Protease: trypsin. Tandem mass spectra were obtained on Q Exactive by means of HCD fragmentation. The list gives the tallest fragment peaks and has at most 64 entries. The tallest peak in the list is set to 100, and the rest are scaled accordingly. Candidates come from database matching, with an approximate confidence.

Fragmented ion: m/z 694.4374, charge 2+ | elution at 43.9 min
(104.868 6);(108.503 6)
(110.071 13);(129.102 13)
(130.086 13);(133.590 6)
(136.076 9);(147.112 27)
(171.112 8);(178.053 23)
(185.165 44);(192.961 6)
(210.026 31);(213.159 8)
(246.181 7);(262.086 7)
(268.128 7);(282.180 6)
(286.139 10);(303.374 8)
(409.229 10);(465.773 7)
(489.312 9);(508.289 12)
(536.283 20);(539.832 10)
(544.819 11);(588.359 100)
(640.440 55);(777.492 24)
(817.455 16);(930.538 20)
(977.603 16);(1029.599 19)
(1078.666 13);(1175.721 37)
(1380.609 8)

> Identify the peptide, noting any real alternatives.
LVPTSLHPIALVK
Est. probability: 0.99

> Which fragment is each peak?
110.071 -> imm(H), 129.102 -> y(1)-H2O, 130.086 -> y(1)-NH3, 147.112 -> y(1), 185.165 -> a(2), 213.159 -> b(2), 246.181 -> y(2), 268.128 -> internal PTS-H2O, 282.180 -> internal PIA, 286.139 -> internal PTS, 489.312 -> y(9)++, 536.283 -> internal PTSLH, 539.832 -> y(10)++, 588.359 -> y(11)++, 640.440 -> y(6), 777.492 -> y(7), 977.603 -> y(9), 1029.599 -> b(10), 1078.666 -> y(10), 1175.721 -> y(11)

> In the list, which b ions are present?
b2 and b10.

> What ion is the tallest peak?
The annotation at m/z 588.359 is y(11)++, which stands for the last 11 residues (PTSLHPIALVK), charge 2+.